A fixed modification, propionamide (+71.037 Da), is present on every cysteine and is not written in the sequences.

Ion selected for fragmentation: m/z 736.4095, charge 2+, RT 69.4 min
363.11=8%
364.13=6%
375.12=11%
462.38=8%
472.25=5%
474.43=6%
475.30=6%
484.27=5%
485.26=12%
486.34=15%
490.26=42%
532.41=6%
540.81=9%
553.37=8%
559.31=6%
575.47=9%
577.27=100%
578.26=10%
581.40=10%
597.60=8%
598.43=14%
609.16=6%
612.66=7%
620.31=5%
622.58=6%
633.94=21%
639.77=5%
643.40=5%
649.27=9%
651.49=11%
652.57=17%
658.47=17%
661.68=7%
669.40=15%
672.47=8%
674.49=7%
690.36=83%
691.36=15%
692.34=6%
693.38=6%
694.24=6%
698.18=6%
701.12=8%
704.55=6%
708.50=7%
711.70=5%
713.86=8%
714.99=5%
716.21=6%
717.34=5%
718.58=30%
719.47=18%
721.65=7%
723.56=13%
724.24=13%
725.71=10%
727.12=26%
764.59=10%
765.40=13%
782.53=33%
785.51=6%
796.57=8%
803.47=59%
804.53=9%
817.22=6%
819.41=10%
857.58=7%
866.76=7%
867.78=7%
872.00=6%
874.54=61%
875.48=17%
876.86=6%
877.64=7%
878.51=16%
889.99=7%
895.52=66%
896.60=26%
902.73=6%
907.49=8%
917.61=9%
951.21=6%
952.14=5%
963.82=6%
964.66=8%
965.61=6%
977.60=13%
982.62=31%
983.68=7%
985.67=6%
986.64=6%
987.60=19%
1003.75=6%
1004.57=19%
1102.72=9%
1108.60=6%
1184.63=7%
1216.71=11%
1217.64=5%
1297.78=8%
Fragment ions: 375.12 y3 | 472.25 y4-18 | 485.26 b5 | 490.26 y4 | 559.31 y5-18 | 577.27 y5 | 578.26 y5+i | 581.40 b6-17 | 598.43 b6 | 658.47 y12(2+) | 669.40 b7 | 672.47 y6-18 | 690.36 y6 | 691.36 y6+i | 765.40 b8-17 | 782.53 b8 | 785.51 y7-18 | 803.47 y7 | 804.53 y7+i | 857.58 y8-17 | 874.54 y8 | 875.48 y8+i | 878.51 b9-17 | 895.52 b9 | 896.60 b9+i | 982.62 b10 | 983.68 b10+i | 987.60 y9 | 1102.72 y10 | 1184.63 b12 | 1216.71 y11 | 1217.64 y11+i
Candidates, best first:
#1 GVVNDLALLSDSIR (confidence 0.99)
Modified residues: none; Theoretical neutral mass: 1470.8042 Da; Mass error: +0.2 ppm; Intensity explained: 56%; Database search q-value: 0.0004; Residues the ladder does not order: G1-V2, I13-R14

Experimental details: Conditions of this sample: run type: fraction series; organism: Methanosaeta and Candidatus Velamenicoccus archaeovorus (enrichment culture); material: cells; medium: methanogenic medium with limonene as carbon source; fraction: gel slice 01. Proteolysis was carried out with trypsin. Instrument and fragmentation method: LTQ Orbitrap Velos, CID. Expect fragment mass errors of up to 0.5 m/z.